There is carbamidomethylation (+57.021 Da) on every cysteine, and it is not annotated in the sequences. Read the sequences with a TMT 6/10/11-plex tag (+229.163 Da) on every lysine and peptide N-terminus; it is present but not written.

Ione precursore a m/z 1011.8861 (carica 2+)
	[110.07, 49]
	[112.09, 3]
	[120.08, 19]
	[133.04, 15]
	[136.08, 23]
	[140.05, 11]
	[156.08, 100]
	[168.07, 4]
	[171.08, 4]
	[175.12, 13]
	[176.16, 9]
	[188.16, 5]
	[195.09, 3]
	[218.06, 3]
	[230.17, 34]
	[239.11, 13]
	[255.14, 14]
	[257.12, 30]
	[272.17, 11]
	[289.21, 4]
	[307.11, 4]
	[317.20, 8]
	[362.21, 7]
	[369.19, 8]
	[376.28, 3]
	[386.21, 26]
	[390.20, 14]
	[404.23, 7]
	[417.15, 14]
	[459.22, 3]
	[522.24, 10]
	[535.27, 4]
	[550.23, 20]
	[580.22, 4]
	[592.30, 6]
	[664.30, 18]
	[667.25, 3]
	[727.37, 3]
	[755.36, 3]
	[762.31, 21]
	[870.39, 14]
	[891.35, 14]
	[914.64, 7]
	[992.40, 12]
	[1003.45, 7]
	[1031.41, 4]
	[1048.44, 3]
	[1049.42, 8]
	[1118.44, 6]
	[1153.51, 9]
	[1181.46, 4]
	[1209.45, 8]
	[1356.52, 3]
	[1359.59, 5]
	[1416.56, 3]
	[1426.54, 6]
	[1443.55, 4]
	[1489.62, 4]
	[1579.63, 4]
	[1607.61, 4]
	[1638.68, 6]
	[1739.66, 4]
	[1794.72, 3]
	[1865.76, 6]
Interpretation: CCPDETGCFSYCTH, 99%
Modifications: only the fixed ones
Chemical formula: C79[13C]4H120N21[15N]O29S4
Monoisotopic mass: 2021.7579 Da
Precursor mass error: -0.1 ppm
Matched intensity: 62%
Bond coverage: 12 of 13
Taxon: Nematostella vectensis
Termini: one end was not made by the enzyme
Order not fixed by the main ion series: P3-D4
Peaks accounted for: 156.08 (y(1)) | 110.07 (H immonium) | 230.17 (whole tag) | 257.12 (y(2)) | 136.08 (Y immonium) | 762.31 (b(4)) | 550.23 (b(2)) | 120.08 (F immonium) | 133.04 (C(cam) immonium) | 417.15 (y(3)) | 891.35 (b(5)) | 390.20 (b(1)) | 239.11 (y(2)-H2O) | 992.40 (b(6)) | 522.24 (a(2)) | 1049.42 (b(7)) | 1209.45 (b(8)) | 362.21 (a(1)) | 1031.41 (b(7)-H2O) | 1443.55 (b(10)) | 1181.46 (a(8)) | 580.22 (y(4)) | 667.25 (y(5)) | 218.06 (int GC) | 1356.52 (b(9))

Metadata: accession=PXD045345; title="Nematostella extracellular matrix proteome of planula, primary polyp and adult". The sample is from Nematostella vectensis. The peptides result from digestion with trypsin. MS/MS acquired on Q Exactive.